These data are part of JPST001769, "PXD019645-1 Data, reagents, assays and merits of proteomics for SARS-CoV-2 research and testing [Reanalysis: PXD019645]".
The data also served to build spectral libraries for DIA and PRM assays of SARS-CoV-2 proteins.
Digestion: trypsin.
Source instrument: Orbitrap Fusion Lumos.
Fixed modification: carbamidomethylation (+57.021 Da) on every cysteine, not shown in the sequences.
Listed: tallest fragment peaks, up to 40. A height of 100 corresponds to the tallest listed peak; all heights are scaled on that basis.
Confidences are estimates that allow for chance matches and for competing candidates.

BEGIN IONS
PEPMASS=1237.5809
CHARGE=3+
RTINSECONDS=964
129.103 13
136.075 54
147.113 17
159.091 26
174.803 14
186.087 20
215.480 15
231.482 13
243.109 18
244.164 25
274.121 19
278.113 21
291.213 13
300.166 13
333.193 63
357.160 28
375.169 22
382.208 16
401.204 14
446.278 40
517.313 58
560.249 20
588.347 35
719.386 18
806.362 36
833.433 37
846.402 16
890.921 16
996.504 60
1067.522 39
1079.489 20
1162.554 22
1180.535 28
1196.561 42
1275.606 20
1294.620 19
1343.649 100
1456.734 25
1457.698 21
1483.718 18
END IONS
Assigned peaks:
* 129.10 = y1-H2O+
* 136.08 = Imm-Y
* 147.11 = y1+
* 159.09 = Imm-W
* 186.09 = internal AN
* 243.11 = internal NQ
* 274.12 = internal CL
* 278.11 = b2+
* 300.17 = internal NGK
* 333.19 = y2+
* 357.16 = internal CLT-H2O
* 375.17 = internal CLT
* 446.28 = y3+
* 517.31 = y4+
* 560.25 = b5-H2O+
* 588.35 = y5+
* 719.39 = y6+
* 806.36 = b7+
* 833.43 = y7+
* 996.50 = y8+
* 1067.52 = y9+
* 1079.49 = b9+
* 1180.54 = b10+
* 1196.56 = y10+
* 1275.61 = b11-H2O+
* 1343.65 = y11+
* 1456.73 = y12+
ID: YNGKDEVCLTLYGDGAANQGQIFEAYNMAALWK
Confidence: confident, 99%
Mods: only the fixed ones | Calculated mass: 3709.7181 Da | Share of listed intensity explained: 80% | Cleavages seen: 16 of 32 | Neutral mass: 3709.721 Da